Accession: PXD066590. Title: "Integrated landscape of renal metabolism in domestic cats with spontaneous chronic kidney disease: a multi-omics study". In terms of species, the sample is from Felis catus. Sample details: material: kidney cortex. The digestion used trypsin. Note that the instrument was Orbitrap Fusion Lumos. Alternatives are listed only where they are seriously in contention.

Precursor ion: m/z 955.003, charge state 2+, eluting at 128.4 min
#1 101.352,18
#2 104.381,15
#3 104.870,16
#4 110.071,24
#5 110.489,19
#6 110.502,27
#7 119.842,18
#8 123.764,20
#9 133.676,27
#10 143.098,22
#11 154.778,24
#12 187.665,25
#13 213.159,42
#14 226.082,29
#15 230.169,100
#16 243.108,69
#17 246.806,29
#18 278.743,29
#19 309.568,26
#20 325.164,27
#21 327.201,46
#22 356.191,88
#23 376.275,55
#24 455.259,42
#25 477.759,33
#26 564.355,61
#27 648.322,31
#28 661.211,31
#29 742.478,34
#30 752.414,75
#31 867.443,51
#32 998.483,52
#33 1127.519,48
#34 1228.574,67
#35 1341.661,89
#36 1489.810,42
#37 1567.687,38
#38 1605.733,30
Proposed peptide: VINQILTEMDGMSTK[+229.1629]
Confidence: 0.99
Modified residues: a TMT 6/10/11-plex tag on K15; Elemental formula: C78[13C]4H142N19[15N]O27S2; Explained intensity: 58%; Backbone bonds with an ion: 11 of 14; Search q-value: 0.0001; Protein match: Transitional endoplasmic reticulum ATPase (VCP, A0ABI7XMA1); Residues the ladder does not order: V1-I2, G11-M12, S13-T14
Peak identities: 213.159 b2+; 230.169 intact tag; 243.108 internal NQ; 327.201 b3+; 356.191 internal INQ; 376.275 y1+; 455.259 b4+; 564.355 y3+; 752.414 y5+; 867.443 y6+; 998.483 y7+; 1127.519 y8+; 1228.574 y9+; 1341.661 y10+